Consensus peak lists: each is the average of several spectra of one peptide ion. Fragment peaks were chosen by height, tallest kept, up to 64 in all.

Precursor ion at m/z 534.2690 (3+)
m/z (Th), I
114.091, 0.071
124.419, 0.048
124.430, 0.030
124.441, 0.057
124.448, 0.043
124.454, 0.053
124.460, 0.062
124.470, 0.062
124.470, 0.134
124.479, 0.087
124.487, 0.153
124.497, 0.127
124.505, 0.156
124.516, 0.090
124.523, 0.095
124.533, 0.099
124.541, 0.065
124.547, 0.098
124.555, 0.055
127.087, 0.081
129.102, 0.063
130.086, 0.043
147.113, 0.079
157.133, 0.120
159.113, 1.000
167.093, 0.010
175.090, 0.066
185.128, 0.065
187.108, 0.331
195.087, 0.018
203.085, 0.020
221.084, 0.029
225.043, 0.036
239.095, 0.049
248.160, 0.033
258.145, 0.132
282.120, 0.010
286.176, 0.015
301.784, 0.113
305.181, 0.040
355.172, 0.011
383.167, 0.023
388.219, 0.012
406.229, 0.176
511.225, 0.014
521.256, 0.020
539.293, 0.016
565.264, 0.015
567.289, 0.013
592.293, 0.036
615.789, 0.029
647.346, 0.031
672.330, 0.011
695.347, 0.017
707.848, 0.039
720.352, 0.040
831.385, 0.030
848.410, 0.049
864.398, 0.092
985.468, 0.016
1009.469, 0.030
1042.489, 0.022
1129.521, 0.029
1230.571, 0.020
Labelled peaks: 147.11 -> y1 | 248.16 -> y2 | 305.18 -> y3 | 406.23 -> y4 | 521.26 -> y5 | 592.29 -> y6 | 720.35 -> y7 | 848.41 -> y8 | 985.47 -> y9 | 1042.49 -> y10 | 1129.52 -> y11 | 565.26 -> y11 2+ | 1230.57 -> y12 | 615.79 -> y12 2+ | 672.33 -> y13 2+ | 707.85 -> y14 2+ | 187.11 -> b2 | 258.15 -> b3 | 129.10 -> y1-H2O | 130.09 -> y1-NH3 | 388.22 -> y4-H2O | 831.39 -> y8-NH3 | 159.11 -> a2 | 157.13 -> internal AL-CO | 167.09 -> internal GH-CO | 185.13 -> internal AL | 195.09 -> internal GH | 282.12 -> internal SGH | 286.18 -> internal ALT | 383.17 -> internal TSGH
Peptide call: SVALTSGHQQADTGTK [0.99]
Mods: none | Formula: C65H109N21O26 | Calculated mass: 1599.7853 Da | Explained intensity: 53% | Bonds covered: 14 of 15 | Residues whose order the peaks leave open: S1-V2

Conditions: The sample comes from Escherichia coli. Peptides were fragmented with HCD.